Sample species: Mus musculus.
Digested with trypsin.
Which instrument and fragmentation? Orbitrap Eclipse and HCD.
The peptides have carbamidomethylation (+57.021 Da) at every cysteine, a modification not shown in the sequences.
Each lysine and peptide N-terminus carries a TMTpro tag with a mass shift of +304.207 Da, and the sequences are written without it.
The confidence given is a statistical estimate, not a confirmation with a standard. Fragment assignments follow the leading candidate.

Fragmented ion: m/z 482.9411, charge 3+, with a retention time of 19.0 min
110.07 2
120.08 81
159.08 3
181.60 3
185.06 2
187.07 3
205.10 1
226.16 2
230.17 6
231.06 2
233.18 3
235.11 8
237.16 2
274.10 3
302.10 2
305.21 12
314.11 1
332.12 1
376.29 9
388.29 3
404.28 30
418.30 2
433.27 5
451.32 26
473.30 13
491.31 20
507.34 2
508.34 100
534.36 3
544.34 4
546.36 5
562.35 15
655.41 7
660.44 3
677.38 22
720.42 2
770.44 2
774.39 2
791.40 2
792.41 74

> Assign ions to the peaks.
120.08: immonium F
159.08: int(SA)
187.07: int(AD)
205.10: int(FG)
226.16: y1^2
231.06: int(DD)
274.10: int(SAD)
302.10: int(ADD)
305.21: intact tag
376.29: a1
404.28: b1
451.32: y1
473.30: b2-H2O
491.31: b2
508.34: y2
534.36: a3
544.34: b3-H2O
562.35: b3
655.41: y3
677.38: b4
770.44: y4
774.39: b5-H2O
792.41: b5

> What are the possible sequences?
1. VSADDFGK [0.99]

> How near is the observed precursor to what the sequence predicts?
Error +0.2 ppm vs. calculated m/z 482.9410.

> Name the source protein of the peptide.
Echinoderm microtubule-associated protein-like 2 (Eml2, Q7TNG5), residues 589 to 596.

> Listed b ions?
b1, b2, b3, b4 and b5.